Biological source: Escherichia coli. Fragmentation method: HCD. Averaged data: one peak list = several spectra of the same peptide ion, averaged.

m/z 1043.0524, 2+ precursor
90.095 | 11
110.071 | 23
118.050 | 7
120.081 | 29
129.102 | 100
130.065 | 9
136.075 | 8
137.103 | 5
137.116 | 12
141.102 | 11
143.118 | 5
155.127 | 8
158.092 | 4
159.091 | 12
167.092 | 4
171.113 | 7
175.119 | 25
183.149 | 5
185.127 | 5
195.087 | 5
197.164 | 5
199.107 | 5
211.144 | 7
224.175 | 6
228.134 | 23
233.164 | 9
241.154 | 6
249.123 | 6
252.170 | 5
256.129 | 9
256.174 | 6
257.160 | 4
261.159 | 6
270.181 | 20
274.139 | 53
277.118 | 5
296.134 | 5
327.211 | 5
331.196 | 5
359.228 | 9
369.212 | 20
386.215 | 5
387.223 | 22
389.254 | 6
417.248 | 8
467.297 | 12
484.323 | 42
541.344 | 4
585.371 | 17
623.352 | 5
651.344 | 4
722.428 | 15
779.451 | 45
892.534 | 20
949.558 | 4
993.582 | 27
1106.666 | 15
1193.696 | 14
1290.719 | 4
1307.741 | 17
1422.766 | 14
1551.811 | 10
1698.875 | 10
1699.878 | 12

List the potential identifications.
SK(+58.01)IFEDNSLTIGHTPLVR (0.99)

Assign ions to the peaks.
274.139 is b2 | 779.451 is y7 | 484.323 is y4 | 120.081 is imm. F | 993.582 is y9 | 175.119 is y1 | 110.071 is imm. H | 387.223 is b3 | 369.212 is b3-H2O | 892.534 is y8 | 1307.741 is y12 | 585.371 is y5 | 1106.666 is y10 | 722.428 is y6 | 1193.696 is y11 | 1422.766 is y13 | 467.297 is y4-NH3 | 1551.811 is y14 | 256.129 is b2-H2O | 359.228 is a3 | 233.164 is internal-IF-CO | 171.113 is internal-IG | 211.144 is internal-PL | 261.159 is internal-IF | 249.123 is internal-FE-CO | 256.174 is y2-H2O | 296.134 is internal-GHT | 277.118 is internal-FE | 199.107 is internal-TP | 183.149 is internal-PL-CO | 143.118 is internal-IG-CO | 195.087 is internal-GH | 1290.719 is y12-NH3 | 167.092 is internal-GH-CO | 158.092 is y1-NH3 | 257.160 is y2-NH3

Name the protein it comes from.
Cysteine synthase A (cysK, P0ABK5), residues 2 to 19.

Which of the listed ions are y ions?
y1, y4, y5, y6, y7, y8, y9, y10, y11, y12, y13 and y14.

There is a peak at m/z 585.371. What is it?
Ion: y5. m/z: 585.371. Corresponds to the last 5 residues (TPLVR), charge 1+.